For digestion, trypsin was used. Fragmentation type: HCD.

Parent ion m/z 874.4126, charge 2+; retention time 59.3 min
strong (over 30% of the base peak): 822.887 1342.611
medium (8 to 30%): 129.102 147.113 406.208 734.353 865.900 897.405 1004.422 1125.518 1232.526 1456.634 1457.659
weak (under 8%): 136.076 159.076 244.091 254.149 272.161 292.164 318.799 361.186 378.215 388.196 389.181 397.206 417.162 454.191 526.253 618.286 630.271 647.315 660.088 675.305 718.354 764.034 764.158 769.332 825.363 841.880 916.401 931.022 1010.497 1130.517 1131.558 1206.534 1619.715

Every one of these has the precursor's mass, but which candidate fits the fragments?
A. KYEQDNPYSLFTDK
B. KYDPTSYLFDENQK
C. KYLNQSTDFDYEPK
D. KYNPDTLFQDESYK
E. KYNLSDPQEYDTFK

It's D: KYNPDTLFQDESYK. b and y ion matches: 4 for A, 4 for B, 4 for C, 10 for D and 6 for E.

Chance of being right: 99%
Explained peaks:
| m/z | ion |
|---|---|
| 147.113 | y1 |
| 397.206 | y3 |
| 526.253 | y4 |
| 769.332 | y6 |
| 916.401 | y7 |
| 1342.611 | y11 |
| 1619.715 | y13 |
| 292.164 | b2 |
| 406.208 | b3 |
| 618.286 | b5 |
| 129.102 | y1-H2O |
| 388.196 | b3-H2O |
| 389.181 | b3-NH3 |
| 378.215 | a3 |
| 865.900 | parent-NH3++ |
| 136.076 | immonium Y |